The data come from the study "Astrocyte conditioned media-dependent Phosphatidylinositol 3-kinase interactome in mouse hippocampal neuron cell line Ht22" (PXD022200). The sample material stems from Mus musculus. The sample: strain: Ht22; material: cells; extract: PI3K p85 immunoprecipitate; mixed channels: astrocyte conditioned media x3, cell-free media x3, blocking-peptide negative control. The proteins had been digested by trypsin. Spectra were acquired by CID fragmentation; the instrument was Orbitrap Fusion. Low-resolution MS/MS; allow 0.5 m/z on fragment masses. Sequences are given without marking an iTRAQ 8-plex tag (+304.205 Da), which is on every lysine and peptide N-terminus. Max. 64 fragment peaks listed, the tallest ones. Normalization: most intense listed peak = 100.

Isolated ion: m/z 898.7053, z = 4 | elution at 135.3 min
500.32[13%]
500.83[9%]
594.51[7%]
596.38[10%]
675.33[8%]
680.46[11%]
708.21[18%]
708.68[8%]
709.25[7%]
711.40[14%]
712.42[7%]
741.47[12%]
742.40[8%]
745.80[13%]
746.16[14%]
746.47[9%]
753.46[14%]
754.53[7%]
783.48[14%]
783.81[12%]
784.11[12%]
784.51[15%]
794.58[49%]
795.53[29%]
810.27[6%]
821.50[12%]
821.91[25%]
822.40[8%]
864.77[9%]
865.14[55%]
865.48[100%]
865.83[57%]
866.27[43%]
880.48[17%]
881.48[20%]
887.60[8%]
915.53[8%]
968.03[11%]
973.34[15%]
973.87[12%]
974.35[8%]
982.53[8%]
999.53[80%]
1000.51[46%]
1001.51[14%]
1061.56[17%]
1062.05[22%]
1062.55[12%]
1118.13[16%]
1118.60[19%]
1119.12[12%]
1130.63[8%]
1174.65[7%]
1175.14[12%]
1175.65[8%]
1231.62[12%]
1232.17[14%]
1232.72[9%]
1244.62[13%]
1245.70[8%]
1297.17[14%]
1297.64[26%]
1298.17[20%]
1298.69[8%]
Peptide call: NFNKEQQNAFYEILNMPNLNEEQR
Chance of being right: 90%
Monoisotopic mass: 3590.8037 Da; Mass error: -3.2 ppm; Intensity explained: 24%; Protein match: Immunoglobulin G-binding protein A (spa, P38507); Observed mass: 3590.792 Da; Cleavage: one end was not made by the enzyme; Residues whose order the peaks leave open: N1-N3, K4-F10, Y11-E12, P17-L19, N20-R24
Identified fragments:
675.33: y5
999.53: y8
500.32: y8^2
1130.63: y9
1244.62: y10
680.46: b3
915.53: b10^2
1061.56: b12^2
1118.13: b13^2
1174.65: b14^2
1297.64: b16^2
1231.62: b15^2 or y20-H2O^2
1000.51: y8 13C
1245.70: y10 13C